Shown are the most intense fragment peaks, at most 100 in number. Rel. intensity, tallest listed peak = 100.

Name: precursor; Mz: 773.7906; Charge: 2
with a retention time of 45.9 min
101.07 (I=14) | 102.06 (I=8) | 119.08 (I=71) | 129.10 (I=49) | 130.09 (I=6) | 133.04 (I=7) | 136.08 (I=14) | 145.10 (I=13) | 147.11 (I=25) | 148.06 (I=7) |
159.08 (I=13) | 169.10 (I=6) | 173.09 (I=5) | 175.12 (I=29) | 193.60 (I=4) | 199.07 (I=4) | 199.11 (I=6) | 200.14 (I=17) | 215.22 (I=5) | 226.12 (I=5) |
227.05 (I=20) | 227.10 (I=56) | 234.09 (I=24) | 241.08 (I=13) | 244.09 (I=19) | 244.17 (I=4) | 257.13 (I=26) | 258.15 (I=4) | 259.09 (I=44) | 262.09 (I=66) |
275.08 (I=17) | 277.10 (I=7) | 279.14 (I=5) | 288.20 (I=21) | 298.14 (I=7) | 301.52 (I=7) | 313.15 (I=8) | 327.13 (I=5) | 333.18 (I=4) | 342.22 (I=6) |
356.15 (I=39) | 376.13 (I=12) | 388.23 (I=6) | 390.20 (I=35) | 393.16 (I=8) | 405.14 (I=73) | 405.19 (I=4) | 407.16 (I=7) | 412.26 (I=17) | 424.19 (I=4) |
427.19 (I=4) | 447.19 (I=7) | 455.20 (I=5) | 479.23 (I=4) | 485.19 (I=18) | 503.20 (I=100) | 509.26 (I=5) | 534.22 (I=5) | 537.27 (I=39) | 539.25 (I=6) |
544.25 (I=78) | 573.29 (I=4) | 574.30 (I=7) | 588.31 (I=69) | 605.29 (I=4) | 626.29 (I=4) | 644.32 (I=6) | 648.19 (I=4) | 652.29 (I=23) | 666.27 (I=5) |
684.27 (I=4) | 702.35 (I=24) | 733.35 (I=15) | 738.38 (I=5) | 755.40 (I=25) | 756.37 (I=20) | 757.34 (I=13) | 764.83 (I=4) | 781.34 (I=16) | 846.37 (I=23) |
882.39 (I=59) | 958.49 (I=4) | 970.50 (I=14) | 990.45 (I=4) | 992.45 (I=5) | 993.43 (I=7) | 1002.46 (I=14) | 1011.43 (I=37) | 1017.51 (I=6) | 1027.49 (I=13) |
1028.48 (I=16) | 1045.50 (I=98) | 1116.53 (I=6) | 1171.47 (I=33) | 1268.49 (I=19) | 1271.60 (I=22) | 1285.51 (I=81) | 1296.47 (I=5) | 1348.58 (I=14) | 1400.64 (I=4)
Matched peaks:
m/z 102.06: Imm-E
m/z 129.10: y1-18
m/z 130.09: y1-17
m/z 133.04: Imm-C(cam)
m/z 147.11: y1
m/z 234.09: a2
m/z 262.09: b2
m/z 333.18: y2
m/z 376.13: b3
m/z 390.20: y3
m/z 537.27: y4
m/z 652.29: y5
m/z 781.34: y6
m/z 882.39: y7
m/z 993.43: y8-18
m/z 1011.43: y8
m/z 1171.47: y9
m/z 1268.49: y10-17
m/z 1285.51: y10
Assignment: TC[Carbamidomethyl]NC[Carbamidomethyl]ETEDFGE[Carbamidomethyl]K, 0.90
PTMs: carbamidomethylation on C2, carbamidomethylation on C4 and carbamidomethylation on E11
Chemical formula: C60H91N17O27S2
Calculated monoisotopic mass: 1545.5712 Da
Intensity explained: 29%
Bonds covered: 10 of 11
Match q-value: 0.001
From protein: Heterogeneous nuclear ribonucleoprotein U (HNRNPU, A0A8V0XYP5)
Residues: 404-415
Neutral mass: 1545.567 Da

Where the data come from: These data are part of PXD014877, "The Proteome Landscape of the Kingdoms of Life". Proteolysis was carried out with trypsin. The instrument was Q Exactive, and the fragmentation method was HCD.